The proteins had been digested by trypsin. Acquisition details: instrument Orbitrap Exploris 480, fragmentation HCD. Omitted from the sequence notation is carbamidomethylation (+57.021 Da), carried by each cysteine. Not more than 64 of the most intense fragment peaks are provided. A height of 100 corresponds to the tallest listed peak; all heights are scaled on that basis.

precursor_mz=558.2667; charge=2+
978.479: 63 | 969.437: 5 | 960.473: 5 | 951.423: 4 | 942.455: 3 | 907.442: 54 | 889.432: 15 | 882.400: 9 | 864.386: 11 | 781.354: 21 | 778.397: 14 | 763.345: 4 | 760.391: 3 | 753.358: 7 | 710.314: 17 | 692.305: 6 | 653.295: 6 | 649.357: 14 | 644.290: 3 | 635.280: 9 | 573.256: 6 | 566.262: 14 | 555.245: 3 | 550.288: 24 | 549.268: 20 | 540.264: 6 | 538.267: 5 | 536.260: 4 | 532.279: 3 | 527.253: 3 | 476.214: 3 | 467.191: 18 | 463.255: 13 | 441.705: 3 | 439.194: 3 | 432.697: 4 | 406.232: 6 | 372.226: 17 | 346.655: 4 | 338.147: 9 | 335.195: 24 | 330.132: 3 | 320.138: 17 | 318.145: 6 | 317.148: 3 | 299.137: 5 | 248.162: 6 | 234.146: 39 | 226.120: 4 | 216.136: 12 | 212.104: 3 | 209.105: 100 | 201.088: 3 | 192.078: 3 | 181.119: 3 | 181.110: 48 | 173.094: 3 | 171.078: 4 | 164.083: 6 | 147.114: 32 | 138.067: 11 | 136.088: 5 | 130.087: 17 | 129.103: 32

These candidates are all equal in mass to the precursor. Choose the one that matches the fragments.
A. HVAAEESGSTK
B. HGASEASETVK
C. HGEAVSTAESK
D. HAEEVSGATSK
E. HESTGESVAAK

HAEEVSGATSK, option D. In terms of matched b and y ions, the counts are 6 for A, 3 for B, 7 for C, 20 for D and 3 for E.

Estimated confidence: 90%
Peak assignments: 209.105 is b2 | 978.479 is y10 | 907.442 is y9 | 181.110 is a2 | 234.146 is y2 | 147.114 is y1 | 129.103 is y1-H2O | 335.195 is y3 | 550.288 is y6 | 781.354 is b8 | 549.268 is precursor-H2O^2+ | 467.191 is b4 | 130.087 is y1-NH3 | 710.314 is b7 | 320.138 is b3-H2O | 889.432 is y9-H2O | 649.357 is y7 | 778.397 is y8 | 566.262 is b5 | 463.255 is y5 | 216.136 is y2-H2O | 864.386 is b9-H2O | 338.147 is b3 | 882.400 is b9 | 635.280 is b6-H2O | 753.358 is a8 | 692.305 is b7-H2O | 318.145 is b6-H2O^2+ | 653.295 is b6 | 406.232 is y4 | 538.267 is a5 | 960.473 is y10-H2O | 969.437 is b10 | 951.423 is b10-H2O | 763.345 is b8-H2O | 432.697 is b9-H2O^2+ | 346.655 is b7-H2O^2+ | 476.214 is b10-H2O^2+ | 317.148 is internal SGAT | 441.705 is b9^2+ | 330.132 is internal AEE | 760.391 is y8-H2O | 201.088 is internal AE | 439.194 is a4 | 532.279 is y6-H2O | 173.094 is internal AT